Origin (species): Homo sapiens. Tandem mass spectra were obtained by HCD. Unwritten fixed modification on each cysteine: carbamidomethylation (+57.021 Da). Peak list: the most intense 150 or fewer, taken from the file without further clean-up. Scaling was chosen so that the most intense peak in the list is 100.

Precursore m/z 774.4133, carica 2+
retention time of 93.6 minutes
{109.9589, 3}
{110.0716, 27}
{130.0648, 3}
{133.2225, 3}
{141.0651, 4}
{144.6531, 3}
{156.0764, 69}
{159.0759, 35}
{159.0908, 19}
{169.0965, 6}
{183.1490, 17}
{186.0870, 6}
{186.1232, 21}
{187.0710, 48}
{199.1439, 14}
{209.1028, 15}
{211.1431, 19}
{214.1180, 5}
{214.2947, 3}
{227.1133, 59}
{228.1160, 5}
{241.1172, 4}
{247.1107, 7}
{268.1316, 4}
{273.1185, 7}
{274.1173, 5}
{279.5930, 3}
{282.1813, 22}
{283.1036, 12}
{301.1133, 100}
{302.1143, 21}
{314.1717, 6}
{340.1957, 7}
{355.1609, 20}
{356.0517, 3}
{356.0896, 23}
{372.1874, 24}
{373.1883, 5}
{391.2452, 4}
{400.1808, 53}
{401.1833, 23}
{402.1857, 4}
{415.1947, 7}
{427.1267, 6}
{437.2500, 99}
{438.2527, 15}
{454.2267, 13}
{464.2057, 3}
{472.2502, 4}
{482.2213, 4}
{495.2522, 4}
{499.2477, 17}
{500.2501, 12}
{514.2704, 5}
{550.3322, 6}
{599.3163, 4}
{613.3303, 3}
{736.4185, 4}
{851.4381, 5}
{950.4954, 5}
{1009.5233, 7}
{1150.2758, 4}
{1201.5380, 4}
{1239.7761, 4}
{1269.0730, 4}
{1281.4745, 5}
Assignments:
mz,ion
110.0716,imm(H)
156.0764,y1
159.0759,a2
159.0908,imm(W)
183.1490,int(LP-CO)
186.0870,int(AN)
186.1232,int(NV-CO)
187.0710,b2
199.1439,int(VV)
209.1028,y2-H2O
211.1431,int(LP)
214.1180,int(NV)
227.1133,y2
228.1160,y2 13C
273.1185,a3
274.1173,int(DW-CO)
282.1813,int(PLA)
283.1036,b3-H2O
301.1133,b3
302.1143,int(DW)
314.1717,int(VVD)
340.1957,y3
372.1874,a4
373.1883,a4 13C
400.1808,b4
401.1833,int(VDW)
402.1857,int(VDW) 13C
415.1947,int(DWL)
437.2500,y4
438.2527,y4 13C
482.2213,b5-NH3
499.2477,b5
500.2501,int(VVDW)
550.3322,y5
736.4185,y6
851.4381,y7
Best hit: DANVVVVDWLPLAH
P(correct): 99%
Elemental formula: C72H110N18O20
Theoretical neutral mass: 1546.8144 Da
Explained intensity: 83%
Taxon: Homo sapiens
Neutral mass: 1546.812 Da
Residues whose order the peaks leave open: D1-A2